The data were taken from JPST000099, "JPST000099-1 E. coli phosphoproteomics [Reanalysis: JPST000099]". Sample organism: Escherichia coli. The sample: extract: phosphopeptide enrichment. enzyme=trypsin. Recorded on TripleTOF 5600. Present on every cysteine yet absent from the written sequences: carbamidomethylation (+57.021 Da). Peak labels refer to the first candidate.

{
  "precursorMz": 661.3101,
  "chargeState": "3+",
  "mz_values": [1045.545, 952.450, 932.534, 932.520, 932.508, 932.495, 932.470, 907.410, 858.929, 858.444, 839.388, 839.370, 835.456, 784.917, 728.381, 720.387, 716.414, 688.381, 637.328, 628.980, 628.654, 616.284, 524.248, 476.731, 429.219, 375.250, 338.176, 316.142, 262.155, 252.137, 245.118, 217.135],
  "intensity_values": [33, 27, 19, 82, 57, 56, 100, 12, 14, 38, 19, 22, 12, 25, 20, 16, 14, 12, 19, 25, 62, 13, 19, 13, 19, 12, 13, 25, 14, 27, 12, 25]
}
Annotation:
y2+ +SR 262.155
y6+ 688.381
y7+ +F 835.456
y8+ +P 932.495
y13++ 728.381
y14++ +I 784.917
y15++ +M(+15.99) 858.444
b3-H3PO4+ 316.142
b4-H3PO4+ 429.219
b8-H3PO4+ 839.370
b9-H3PO4++ 476.731
parent-H3PO4+++ 628.654
Candidate: S(+79.97)VM(+15.99)IDASHLPFAQNISR
Chance of being right: 99%
Close rivals: none
Modifications: phosphorylation on S1 and oxidation on M3 | Molecular formula: C82H133N24O29PS | Calculated mass: 1980.9129 Da | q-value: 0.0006 | Measured neutral mass: 1980.908 Da | Order taken from the database: S1-V2, D5-L9, A12-I15, S16-R17